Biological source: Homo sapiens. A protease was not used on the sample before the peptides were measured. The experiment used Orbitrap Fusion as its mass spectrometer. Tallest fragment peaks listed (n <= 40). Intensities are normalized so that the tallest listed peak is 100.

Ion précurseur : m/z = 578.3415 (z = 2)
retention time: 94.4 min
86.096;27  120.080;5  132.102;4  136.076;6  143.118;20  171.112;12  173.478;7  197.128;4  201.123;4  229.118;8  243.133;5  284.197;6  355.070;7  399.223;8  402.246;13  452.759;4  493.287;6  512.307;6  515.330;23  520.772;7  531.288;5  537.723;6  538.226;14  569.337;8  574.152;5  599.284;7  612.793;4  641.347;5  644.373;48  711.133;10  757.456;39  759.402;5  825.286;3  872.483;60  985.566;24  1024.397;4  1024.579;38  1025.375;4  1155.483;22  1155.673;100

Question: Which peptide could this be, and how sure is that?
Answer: GLLDLELNRL (near certain)

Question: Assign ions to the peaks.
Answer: y1 = 132.102, y3 = 402.246, y4 = 515.330, y5 = 644.373, y6 = 757.456, y7 = 872.483, y8 = 985.566, y8^2+ = 493.287, b2 = 171.112, b3 = 284.197, b4 = 399.223, b5 = 512.307, b6 = 641.347, b9 = 1024.579, a2 = 143.118, prec-H2O^2+ = 569.337, prec = 1155.673, internal LD-CO = 201.123, internal LD = 229.118, internal LE = 243.133, Imm-L/I = 86.096

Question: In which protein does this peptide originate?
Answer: Probable phospholipid-transporting ATPase IIB (ATP9B, O43861), residues 371 to 380.